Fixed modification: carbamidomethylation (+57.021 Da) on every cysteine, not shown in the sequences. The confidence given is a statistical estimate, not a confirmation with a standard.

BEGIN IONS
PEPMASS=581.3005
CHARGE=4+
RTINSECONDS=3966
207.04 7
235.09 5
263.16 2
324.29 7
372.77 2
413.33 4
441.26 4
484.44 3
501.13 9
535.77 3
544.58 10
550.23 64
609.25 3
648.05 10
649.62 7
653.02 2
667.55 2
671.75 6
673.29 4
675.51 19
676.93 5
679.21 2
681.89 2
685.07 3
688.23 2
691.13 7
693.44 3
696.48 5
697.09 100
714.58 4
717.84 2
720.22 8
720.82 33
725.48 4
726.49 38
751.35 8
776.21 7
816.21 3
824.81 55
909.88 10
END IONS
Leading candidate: YAAAKGIPVTQTTKKPWSMDE, 99%
Modified residues: none; Molecular formula: C104H164N26O32S; Theoretical neutral mass: 2321.1726 Da; Mass error: +0.1 ppm; Intensity explained: 70%; Cleavages seen: 6 of 20; Taxon: Schizosaccharomyces pombe; Neutral mass: 2321.173 Da; Residues the ladder does not order: A3-K5, G6-I7, P8-V9, T10-M19, D20-E21
Matched peaks: 207.04 = a(2) | 235.09 = b(2) | 263.16 = y(2) | 550.23 = y(14)+++ | 675.51 = b(7) | 697.09 = y(19)+++ | 720.82 = y(20)+++ | 726.49 = y(12)++ | 824.81 = y(14)++ | 909.88 = y(16)++

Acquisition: Species of origin: Schizosaccharomyces pombe OY26. Digest: Glu-C. Spectra from LTQ Orbitrap Elite, fragmentation method CID. The fragment scans are low resolution (about ±0.5 m/z).